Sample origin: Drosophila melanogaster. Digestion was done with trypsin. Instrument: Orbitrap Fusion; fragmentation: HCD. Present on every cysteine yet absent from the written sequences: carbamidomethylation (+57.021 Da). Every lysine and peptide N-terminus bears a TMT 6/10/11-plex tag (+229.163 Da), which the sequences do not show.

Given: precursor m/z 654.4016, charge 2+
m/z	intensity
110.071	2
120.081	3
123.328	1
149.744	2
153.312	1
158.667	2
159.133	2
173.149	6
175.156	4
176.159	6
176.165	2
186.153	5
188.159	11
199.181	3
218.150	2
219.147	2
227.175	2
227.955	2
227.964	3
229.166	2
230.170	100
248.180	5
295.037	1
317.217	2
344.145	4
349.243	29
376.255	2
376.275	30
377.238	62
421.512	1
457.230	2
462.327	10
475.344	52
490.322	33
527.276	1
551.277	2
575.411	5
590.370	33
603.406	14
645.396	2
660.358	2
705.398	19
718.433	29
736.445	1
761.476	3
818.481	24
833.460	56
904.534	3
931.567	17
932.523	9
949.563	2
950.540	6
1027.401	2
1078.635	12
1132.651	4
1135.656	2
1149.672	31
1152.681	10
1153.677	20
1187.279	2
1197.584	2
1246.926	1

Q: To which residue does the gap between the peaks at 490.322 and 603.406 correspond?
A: Between the peaks lies a gap of 113.084, matching leucine or isoleucine (L/I), for which the residue mass is 113.084.

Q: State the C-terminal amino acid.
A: Lysine, K.

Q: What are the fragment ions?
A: 376.275 y1, 475.344 y2, 590.370 y3, 705.398 y4, 818.481 y5, 931.567 y6, 377.238 b1, 490.322 b2, 603.406 b3, 718.433 b4, 833.460 b5, 932.523 b6, 349.243 a1, 462.327 a2, 575.411 a3, 904.534 a6, 645.396 parent-H2O²⁺, 199.181 int. IL-CO, 227.175 int. IL, 344.145 int. LDD, 457.230 int. ILDD, 120.081 immonium F, 230.170 whole tag

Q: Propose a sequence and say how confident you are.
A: FILDDVK [99%]

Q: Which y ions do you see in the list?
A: y1, y2, y3, y4, y5 and y6.